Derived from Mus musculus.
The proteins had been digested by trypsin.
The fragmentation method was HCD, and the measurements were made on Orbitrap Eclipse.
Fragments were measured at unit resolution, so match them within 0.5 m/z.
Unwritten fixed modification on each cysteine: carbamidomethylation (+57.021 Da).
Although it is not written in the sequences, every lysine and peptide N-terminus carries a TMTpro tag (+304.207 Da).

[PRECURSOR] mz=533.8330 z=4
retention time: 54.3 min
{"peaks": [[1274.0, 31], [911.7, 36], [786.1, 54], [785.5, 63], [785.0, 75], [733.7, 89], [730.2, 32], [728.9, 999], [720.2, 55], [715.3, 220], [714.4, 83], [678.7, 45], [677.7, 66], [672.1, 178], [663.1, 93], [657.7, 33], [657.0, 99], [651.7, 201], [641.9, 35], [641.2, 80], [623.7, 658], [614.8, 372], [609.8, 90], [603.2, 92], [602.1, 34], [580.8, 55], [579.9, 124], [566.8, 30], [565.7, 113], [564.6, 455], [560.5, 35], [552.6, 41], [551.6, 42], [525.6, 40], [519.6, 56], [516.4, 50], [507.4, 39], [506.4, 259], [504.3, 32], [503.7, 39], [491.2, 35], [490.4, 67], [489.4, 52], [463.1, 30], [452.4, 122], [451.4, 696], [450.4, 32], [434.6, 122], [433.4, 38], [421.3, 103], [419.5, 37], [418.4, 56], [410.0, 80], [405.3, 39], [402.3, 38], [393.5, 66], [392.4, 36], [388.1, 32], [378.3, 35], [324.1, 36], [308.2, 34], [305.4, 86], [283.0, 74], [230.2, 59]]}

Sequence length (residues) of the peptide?
It contains 13 residues.

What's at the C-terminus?
It is lysine (K).

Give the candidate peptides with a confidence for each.
NRLPPEFSPLIIK (confidence 0.99)

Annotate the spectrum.
* 283.0 = y2++
* 433.4 = y1-H2O
* 451.4 = y1
* 452.4 = y1 M+1
* 506.4 = b6++
* 564.6 = y2
* 565.7 = y2 M+1
* 579.9 = b7++
* 614.8 = b8-H2O++ or b8-NH3++
* 623.7 = b8++
* 663.1 = b9-H2O++
* 672.1 = b9++
* 677.7 = y3
* 714.4 = y10-H2O++ or y10-NH3++
* 728.9 = b10++
* 785.0 = b11++
* 785.5 = b4

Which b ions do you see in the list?
b4, b6, b7, b8, b9, b10 and b11.